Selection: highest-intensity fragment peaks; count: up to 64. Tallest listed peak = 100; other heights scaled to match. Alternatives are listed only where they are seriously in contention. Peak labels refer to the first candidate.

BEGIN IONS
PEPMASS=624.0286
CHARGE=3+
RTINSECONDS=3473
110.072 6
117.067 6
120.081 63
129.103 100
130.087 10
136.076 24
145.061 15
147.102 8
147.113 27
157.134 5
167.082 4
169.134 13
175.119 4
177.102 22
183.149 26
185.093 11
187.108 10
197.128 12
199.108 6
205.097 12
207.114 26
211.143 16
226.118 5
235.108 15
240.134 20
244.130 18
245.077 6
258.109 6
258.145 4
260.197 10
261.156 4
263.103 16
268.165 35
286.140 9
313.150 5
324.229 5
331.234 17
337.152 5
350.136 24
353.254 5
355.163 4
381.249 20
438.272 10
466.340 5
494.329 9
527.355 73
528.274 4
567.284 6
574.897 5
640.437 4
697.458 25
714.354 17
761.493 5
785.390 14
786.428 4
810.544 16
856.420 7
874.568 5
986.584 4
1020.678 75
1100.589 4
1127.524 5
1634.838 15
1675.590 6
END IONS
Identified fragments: 147.11: y1 | 260.20: y2 | 331.23: y3 | 527.36: y5 | 640.44: y6 | 697.46: y7 | 810.54: y8 | 1020.68: y10 | 574.90: y11 2+ | 145.06: b2 | 244.13: b3 | 129.10: y1-H2O | 130.09: y1-NH3 | 226.12: b3-H2O | 313.15: b4-H2O | 117.07: a2 | 268.17: GLP internal | 324.23: PLL internal | 350.14: SFD internal | 381.25: PLLG internal | 120.08: imm. F
Assignment: SGVSFDEKPLLGLPVAIK
Assignment confidence: 0.99
Mods: none
Calculated mass: 1869.0612 Da
Precursor mass error: +1.5 ppm
Share of listed intensity explained: 57%
Backbone bonds with an ion: 11 of 17
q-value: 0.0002
Protein match: Glutamyl-tRNA(Gln) amidotransferase subunit A (gatA, S6A3M9)
Residues: 65-82
Precursor neutral mass: 1869.064 Da

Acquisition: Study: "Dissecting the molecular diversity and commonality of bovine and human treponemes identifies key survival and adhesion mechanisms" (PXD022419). The sample: organism: Treponema pedis; material: cell pellet. Digestion protease: trypsin. For these measurements the instrument was Q Exactive.